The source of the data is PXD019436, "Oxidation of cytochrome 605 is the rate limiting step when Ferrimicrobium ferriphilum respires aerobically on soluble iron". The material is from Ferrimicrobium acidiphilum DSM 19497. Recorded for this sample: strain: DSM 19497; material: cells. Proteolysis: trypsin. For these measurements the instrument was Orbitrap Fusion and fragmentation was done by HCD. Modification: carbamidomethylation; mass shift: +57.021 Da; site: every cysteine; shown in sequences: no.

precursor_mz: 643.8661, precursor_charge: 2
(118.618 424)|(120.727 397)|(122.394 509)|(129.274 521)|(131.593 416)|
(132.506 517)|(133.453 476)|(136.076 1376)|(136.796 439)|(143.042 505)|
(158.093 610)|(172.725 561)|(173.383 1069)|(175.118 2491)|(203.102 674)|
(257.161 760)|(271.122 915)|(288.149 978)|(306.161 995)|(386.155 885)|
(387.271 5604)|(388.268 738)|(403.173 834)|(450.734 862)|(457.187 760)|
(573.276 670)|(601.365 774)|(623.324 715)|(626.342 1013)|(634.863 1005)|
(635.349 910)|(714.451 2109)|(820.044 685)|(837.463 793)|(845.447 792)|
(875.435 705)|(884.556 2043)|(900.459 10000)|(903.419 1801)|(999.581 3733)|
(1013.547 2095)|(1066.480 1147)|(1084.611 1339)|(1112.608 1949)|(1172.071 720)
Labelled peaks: y1 +R at 175.118, y3 +IV at 387.271, y5 +VD at 601.365, y6 +I at 714.451, y8 +AV at 884.556, y9 +D at 999.581, b2 +MR at 288.149, b3 +D at 403.173, b5 +AV at 573.276, b8 +IVD at 900.459, b8²⁺ at 450.734, b9 +I at 1013.547, b10 +V at 1112.608, y1-NH3 at 158.093, y2-NH3 at 257.161, b2-NH3 at 271.122, b4-NH3 at 457.187, a10 at 1084.611, parent-H2O²⁺ at 634.863, parent-NH3²⁺ at 635.349
Best hit: MRDAVIVDIVR, secure, 99%
Error: +0.0 ppm | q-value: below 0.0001 | Source protein: Beta-ketoadipyl-CoA thiolase (pcaF1, A0A0D8FWB8) | Observed mass: 1285.718 Da